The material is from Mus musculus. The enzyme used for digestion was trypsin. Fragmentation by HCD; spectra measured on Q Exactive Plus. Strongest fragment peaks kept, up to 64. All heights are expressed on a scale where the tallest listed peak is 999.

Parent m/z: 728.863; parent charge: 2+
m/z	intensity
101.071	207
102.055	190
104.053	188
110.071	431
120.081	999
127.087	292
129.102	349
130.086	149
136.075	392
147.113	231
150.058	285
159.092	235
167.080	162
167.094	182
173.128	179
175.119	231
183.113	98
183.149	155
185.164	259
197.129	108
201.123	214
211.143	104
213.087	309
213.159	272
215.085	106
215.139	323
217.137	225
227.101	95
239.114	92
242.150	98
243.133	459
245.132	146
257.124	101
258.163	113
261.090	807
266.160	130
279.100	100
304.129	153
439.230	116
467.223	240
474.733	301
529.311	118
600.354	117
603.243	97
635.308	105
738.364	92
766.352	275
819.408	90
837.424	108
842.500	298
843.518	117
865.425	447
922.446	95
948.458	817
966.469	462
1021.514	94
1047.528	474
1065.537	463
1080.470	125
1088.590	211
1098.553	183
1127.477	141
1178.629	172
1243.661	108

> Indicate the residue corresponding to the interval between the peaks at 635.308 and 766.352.
The interval measures 131.044 and matches methionine (M), residue mass 131.040.

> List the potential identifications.
LDTHPAMVTVLEM
Chance of being right: 0.98

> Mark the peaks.
948.458 b(9)-H2O; 261.090 y(2)-H2O; 1047.528 b(10)-H2O; 1065.537 b(10); 966.469 b(9); 865.425 b(8); 110.071 imm H; 474.733 b(9)-H2O++; 150.058 y(1); 766.352 b(7); 467.223 b(4); 201.123 a(2); 102.055 imm E; 104.053 imm M; 1178.629 b(11); 439.230 a(4); 837.424 a(8); 635.308 b(6); 279.100 y(2)